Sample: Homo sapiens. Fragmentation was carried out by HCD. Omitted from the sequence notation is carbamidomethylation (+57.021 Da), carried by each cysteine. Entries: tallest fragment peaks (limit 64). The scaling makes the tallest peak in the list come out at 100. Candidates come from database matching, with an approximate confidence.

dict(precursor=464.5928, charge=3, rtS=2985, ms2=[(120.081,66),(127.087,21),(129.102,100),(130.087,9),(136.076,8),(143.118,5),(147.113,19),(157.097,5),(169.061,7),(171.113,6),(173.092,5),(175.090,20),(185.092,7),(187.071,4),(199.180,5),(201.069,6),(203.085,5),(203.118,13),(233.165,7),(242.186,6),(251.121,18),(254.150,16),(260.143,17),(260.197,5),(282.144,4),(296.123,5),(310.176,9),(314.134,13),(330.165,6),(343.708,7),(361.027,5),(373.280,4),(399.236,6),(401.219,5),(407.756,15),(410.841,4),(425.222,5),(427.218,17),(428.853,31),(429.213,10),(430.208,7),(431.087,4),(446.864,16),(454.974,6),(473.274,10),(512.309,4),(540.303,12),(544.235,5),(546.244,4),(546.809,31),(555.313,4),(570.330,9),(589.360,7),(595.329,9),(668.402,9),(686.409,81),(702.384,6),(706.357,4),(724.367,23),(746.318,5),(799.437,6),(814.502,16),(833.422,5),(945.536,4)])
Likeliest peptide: EGIFMKPSELLK, 0.99
Mods: none
Precursor mass error: +2.5 ppm
Bonds covered: 9 of 11
Taxon: Homo sapiens
Precursor neutral mass: 1390.757 Da
Residues whose order the peaks leave open: E1-G2, S8-E9
Peak annotations: F immonium (120.08) | y1-H2O (129.10) | y1-NH3 (130.09) | y1 (147.11) | b2-H2O (169.06) | b2 (187.07) | y2-H2O (242.19) | y2 (260.20) | b3-H2O (282.14) | int. PSE-H2O (296.12) | int. PSE (314.13) | int. SEL (330.17) | y6(2+) (343.71) | y3 (373.28) | y7(2+) (407.76) | int. PSEL (427.22) | b4-H2O (429.21) | y8(2+) (473.27) | int. PSELL (540.30) | y9(2+) (546.81) | y5 (589.36) | y6-H2O (668.40) | y6 (686.41) | b6 (706.36) | y7 (814.50) | y8 (945.54)